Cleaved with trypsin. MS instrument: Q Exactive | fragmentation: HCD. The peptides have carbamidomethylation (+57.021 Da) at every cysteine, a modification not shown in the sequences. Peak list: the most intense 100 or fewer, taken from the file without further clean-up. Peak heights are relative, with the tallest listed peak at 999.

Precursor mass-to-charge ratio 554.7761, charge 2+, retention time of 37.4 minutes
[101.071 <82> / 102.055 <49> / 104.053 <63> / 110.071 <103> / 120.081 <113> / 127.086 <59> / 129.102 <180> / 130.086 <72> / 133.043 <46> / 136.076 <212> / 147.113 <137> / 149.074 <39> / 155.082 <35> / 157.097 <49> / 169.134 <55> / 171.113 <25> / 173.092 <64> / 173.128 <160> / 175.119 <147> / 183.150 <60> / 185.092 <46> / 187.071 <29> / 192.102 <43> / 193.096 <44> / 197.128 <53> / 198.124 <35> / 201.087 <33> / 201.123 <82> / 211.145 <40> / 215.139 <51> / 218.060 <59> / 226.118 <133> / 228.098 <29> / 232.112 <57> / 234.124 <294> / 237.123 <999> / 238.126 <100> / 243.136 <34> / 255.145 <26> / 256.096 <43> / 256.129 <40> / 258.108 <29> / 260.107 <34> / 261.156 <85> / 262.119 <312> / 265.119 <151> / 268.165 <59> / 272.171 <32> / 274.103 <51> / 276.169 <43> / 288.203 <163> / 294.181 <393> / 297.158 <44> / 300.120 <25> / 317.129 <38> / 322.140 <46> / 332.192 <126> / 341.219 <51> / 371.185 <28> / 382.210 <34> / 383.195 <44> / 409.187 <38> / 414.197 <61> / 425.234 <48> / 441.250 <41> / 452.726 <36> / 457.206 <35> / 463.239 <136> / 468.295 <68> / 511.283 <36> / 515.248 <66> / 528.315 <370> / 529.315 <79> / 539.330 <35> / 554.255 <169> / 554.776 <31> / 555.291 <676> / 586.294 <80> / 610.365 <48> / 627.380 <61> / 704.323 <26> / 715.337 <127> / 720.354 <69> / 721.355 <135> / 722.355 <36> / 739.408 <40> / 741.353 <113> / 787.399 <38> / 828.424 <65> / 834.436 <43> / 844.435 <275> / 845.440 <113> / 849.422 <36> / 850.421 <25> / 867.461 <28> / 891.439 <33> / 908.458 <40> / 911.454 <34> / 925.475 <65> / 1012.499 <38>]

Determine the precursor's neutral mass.
Applying (m/z − 1.00728) × 2 yields 1107.538 Da.

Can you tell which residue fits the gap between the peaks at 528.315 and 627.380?
The interval measures 99.065 and matches valine (V), residue mass 99.068.

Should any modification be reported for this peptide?
None to report.

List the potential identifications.
TYGCVPVANK - 99%

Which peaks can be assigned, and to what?
129.102 = y1-H2O+; 130.086 = y1-NH3+; 133.043 = immonium C(cam); 136.076 = immonium Y; 147.113 = y1+; 237.123 = a2+; 238.126 = a2+ isotope; 261.156 = y2+; 265.119 = b2+; 268.165 = int PVA; 317.129 = int GCV; 322.140 = b3+; 332.192 = y3+; 382.210 = int PVAN; 511.283 = y5-NH3+; 528.315 = y5+; 529.315 = y5+ isotope; 554.776 = p++; 627.380 = y6+; 844.435 = y8+; 845.440 = y8+ isotope

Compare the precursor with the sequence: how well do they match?
Against the calculated m/z of 554.7764, the error is -0.6 ppm.

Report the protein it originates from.
Sperm-associated antigen 7 (SPAG7, O75391, Homo sapiens), residues 188 to 197 (not unique: other genes encoding it, 1).